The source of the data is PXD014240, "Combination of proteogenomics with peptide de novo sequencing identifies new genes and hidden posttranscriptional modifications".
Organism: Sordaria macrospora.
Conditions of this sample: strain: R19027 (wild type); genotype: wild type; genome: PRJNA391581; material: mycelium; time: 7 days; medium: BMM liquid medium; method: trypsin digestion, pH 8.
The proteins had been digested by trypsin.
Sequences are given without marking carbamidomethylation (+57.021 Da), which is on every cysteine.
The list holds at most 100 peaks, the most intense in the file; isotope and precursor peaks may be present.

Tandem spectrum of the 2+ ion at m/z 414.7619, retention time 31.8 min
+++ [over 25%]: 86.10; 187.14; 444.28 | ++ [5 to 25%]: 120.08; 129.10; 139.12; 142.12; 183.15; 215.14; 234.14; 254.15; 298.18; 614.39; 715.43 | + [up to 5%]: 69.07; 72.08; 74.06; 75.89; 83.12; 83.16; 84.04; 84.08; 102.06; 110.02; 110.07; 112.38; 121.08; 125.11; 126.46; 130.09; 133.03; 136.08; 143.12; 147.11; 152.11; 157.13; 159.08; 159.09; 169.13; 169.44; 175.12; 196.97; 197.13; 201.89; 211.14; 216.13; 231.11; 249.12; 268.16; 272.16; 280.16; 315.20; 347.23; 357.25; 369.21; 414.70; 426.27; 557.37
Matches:
1. ITGIPISK | 99%
PTMs: none | Theoretical neutral mass: 827.5117 Da | Error: -2.9 ppm | Matched intensity: 84% | Backbone bonds with an ion: 7 of 7 | Order taken from the database: none
Assigned peaks: 147.11 -> y1 +K, 234.14 -> y2 +S, 347.23 -> y3 +I, 444.28 -> y4 +P, 557.37 -> y5 +I, 614.39 -> y6 +G, 715.43 -> y7 +T, 215.14 -> b2 +IT, 272.16 -> b3 +G, 129.10 -> y1-H2O, 130.09 -> y1-NH3, 216.13 -> y2-H2O, 426.27 -> y4-H2O, 197.13 -> b2-H2O, 254.15 -> b3-H2O, 187.14 -> a2, 159.08 -> internal-TG, 183.15 -> internal-IP-CO, 211.14 -> internal-IP, 268.16 -> internal-GIP, 280.16 -> internal-PIS-H2O, 298.18 -> internal-PIS, 369.21 -> internal-TGIP, 74.06 -> immonium T, 84.08 -> immonium K-NH3, 86.10 -> immonium L/I